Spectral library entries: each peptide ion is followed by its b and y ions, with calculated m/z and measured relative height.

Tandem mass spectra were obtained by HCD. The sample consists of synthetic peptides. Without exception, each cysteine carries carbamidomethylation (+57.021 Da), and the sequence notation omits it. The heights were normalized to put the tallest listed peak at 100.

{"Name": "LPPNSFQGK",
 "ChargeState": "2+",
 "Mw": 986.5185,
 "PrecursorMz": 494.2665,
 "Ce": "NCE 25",
 "peak_list": [[211.144,18,"b2"],[389.198,9,"y7^2"],[437.725,100,"y8^2"],[566.293,1,"y5"],[680.336,2,"y6"],[777.389,56,"y7"],[874.442,3,"y8"]]}

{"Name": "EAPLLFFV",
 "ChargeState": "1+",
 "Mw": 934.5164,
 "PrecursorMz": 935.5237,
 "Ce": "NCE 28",
 "peak_list": [[201.087,13,"b2"],[265.155,32,"y2"],[298.140,31,"b3"],[411.224,82,"b4"],[524.308,92,"b5"],[671.376,100,"b6"],[735.444,69,"y6"],[818.445,31,"b7"]]}

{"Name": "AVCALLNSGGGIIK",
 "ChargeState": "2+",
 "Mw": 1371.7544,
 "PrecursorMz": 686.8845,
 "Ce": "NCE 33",
 "peak_list": [[147.113,54,"y1"],[171.113,39,"b2"],[260.197,58,"y2"],[331.143,83,"b3"],[373.281,10,"y3"],[402.181,59,"b4"],[430.302,9,"y4"],[487.324,7,"y5"],[515.265,26,"b5"],[544.345,41,"y6"],[601.832,5,"y12^2"],[628.349,8,"b6"],[631.377,52,"y7"],[651.366,3,"y13^2"],[745.420,93,"y8"],[858.504,100,"y9"],[943.467,4,"b10"],[971.588,60,"y10"],[1042.625,42,"y11"],[1202.656,23,"y12"]]}

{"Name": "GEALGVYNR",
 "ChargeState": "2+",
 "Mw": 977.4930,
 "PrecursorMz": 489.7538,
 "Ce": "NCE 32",
 "peak_list": [[175.119,6,"y1"],[187.071,49,"b2"],[258.108,46,"b3"],[289.162,3,"y2"],[361.203,2,"y6^2"],[371.193,1,"b4"],[452.225,21,"y3"],[551.294,12,"y4"],[608.315,100,"y5"],[721.399,24,"y6"],[792.436,20,"y7"]]}

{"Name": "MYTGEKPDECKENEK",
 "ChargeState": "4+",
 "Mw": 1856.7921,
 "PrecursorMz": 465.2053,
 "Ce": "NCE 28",
 "peak_list": [[147.113,5,"y1"],[295.111,8,"b2"],[383.501,5,"y9^3"],[390.198,2,"y3"],[396.159,1,"b3"],[404.189,15,"b7^2"],[468.708,7,"y7^2"],[469.214,4,"y11^3"],[488.221,16,"y12^3"],[519.241,7,"y4"],[521.903,100,"y13^3"],[526.224,3,"b9^2"],[574.748,24,"y9^2"],[576.258,57,"y14^3"],[638.796,10,"y10^2"],[647.336,3,"y5"],[703.317,4,"y11^2"],[731.828,38,"y12^2"],[782.351,21,"y13^2"],[807.367,2,"y6"],[936.409,1,"y7"],[1148.489,6,"y9"]]}

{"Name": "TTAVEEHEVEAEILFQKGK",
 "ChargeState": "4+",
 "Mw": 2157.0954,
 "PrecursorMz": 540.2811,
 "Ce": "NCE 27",
 "peak_list": [[203.103,22,"b2"],[204.134,3,"y2"],[274.140,1,"b3"],[304.182,3,"y5^2"],[332.229,4,"y3"],[360.724,9,"y6^2"],[417.266,9,"y7^2"],[460.288,5,"y4"],[517.306,3,"y9^2"],[552.958,3,"y14^3"],[563.257,2,"b10^2"],[581.827,2,"y10^2"],[595.972,6,"y15^3"],[598.775,4,"b11^2"],[607.356,31,"y5"],[628.995,33,"y16^3"],[631.361,4,"y11^2"],[652.674,100,"y17^3"],[663.296,4,"b12^2"],[686.357,19,"y18^3"],[695.882,7,"y12^2"],[720.440,24,"y6"],[764.412,10,"y13^2"],[828.933,7,"y14^2"],[833.524,5,"y7"],[893.455,20,"y15^2"],[942.989,4,"y16^2"],[962.567,1,"y8"],[996.463,1,"b9"],[1033.604,2,"y9"],[1125.506,2,"b10"],[1325.586,3,"b12"]]}

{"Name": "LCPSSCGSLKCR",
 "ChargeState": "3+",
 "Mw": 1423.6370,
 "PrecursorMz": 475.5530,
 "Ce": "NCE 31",
 "peak_list": [[175.119,3,"y1"],[274.122,16,"b2"],[335.150,4,"y2"],[440.710,5,"y7^2"],[463.245,5,"y3"],[484.226,14,"y8^2"],[527.742,23,"y9^2"],[576.268,100,"y10^2"],[656.284,4,"y11^2"],[663.361,3,"y5"],[720.382,10,"y6"],[880.413,6,"y7"],[967.445,12,"y8"],[1054.477,11,"y9"]]}

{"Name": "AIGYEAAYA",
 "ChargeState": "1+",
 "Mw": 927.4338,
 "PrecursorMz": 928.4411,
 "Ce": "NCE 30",
 "peak_list": [[185.128,58,"b2"],[242.150,100,"b3"],[253.118,84,"y2"],[405.213,35,"b4"],[534.256,63,"b5"],[605.293,88,"b6"],[676.330,69,"b7"],[839.393,14,"b8"]]}

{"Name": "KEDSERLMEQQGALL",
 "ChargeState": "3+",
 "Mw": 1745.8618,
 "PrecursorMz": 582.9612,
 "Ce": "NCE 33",
 "peak_list": [[132.102,100,"y1"],[245.186,63,"y2"],[258.145,4,"b2"],[373.172,10,"b3"],[429.719,3,"b7^2"],[460.204,2,"b4"],[495.240,18,"b8^2"],[559.761,30,"b9^2"],[623.790,58,"b10^2"],[687.820,33,"b11^2"],[716.330,96,"b12^2"],[745.348,4,"b6"],[751.849,93,"b13^2"],[808.391,12,"b14^2"],[858.432,3,"b7"],[989.472,9,"b8"],[1118.515,10,"b9"],[1246.573,8,"b10"],[1374.632,2,"b11"]]}

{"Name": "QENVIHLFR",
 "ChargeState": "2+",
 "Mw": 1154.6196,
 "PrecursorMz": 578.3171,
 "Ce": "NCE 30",
 "peak_list": [[175.119,18,"y1"],[258.108,15,"b2"],[286.669,11,"y4^2"],[322.187,22,"y2"],[343.211,8,"y5^2"],[372.151,10,"b3"],[435.271,32,"y3"],[449.767,4,"y7^2"],[471.220,11,"b4"],[514.288,3,"y8^2"],[572.330,100,"y4"],[685.414,80,"y5"],[721.363,3,"b6"],[784.483,20,"y6"],[898.526,57,"y7"],[1027.568,8,"y8"]]}

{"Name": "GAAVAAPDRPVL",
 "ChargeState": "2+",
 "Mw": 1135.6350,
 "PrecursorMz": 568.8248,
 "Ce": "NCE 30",
 "peak_list": [[129.066,7,"b2"],[132.102,1,"y1"],[200.103,56,"b3"],[299.171,21,"b4"],[328.223,2,"y3"],[348.706,7,"y6^2"],[370.208,18,"b5"],[384.224,4,"y7^2"],[441.246,12,"b6"],[484.324,6,"y4"],[599.351,2,"y5"],[696.404,100,"y6"],[767.441,55,"y7"],[809.426,2,"b9"],[838.478,91,"y8"],[937.547,7,"y9"],[1008.584,2,"y10"]]}